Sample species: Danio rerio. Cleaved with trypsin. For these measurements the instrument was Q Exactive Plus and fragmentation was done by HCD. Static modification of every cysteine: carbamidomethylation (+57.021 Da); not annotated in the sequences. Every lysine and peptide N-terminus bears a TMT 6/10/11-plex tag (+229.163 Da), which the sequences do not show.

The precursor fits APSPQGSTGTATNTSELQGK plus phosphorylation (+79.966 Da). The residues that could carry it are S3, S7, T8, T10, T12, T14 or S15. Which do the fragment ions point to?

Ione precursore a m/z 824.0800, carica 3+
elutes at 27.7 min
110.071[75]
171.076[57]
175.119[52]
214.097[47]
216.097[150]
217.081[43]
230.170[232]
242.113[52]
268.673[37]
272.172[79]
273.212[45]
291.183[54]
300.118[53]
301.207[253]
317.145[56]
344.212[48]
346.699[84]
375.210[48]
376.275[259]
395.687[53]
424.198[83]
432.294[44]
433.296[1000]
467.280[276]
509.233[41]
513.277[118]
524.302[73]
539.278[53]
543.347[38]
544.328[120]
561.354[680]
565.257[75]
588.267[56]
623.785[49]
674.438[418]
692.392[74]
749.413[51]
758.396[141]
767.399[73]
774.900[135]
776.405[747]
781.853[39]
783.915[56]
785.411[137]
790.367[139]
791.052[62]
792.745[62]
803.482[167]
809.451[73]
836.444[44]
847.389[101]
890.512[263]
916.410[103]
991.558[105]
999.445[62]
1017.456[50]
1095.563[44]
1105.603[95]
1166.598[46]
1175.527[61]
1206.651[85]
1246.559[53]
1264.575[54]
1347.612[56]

b3 at 565.257, b5 at 790.367 and b6 at 847.389: consistent with S3, not with S7. The observation of b3 at 565.257, b5 at 790.367 and b6 at 847.389 is consistent with S3 and inconsistent with T8. Localization to S3 is in line with b3 at 565.257, b5 at 790.367 and b6 at 847.389; localization to T10 is not. S3 carries the modification: APS(ph)PQGSTGTATNTSELQGK.

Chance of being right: 99%
Ions assigned:
433.296,y2
561.354,y3
674.438,y4
467.280,b3-H3PO4
890.512,y6
376.275,y1
301.207,b1
230.170,tag ion
803.482,y5
216.097,int(TN)
790.367,b5
544.328,y3-NH3
991.558,y7
916.410,b7-H2O
847.389,b6
1105.603,y8
1206.651,y9
565.257,b3
692.392,b5-H3PO4
1175.527,b10-H2O
317.145,int(TNT)
1347.612,b12-H2O
1264.575,b11
1246.559,b11-H2O
749.413,b6-H3PO4
1017.456,b8-H2O
1166.598,b11-H3PO4
273.212,a1
1095.563,b10-H3PO4
836.444,b7-H3PO4
217.081,int(SE)
543.347,y3-H2O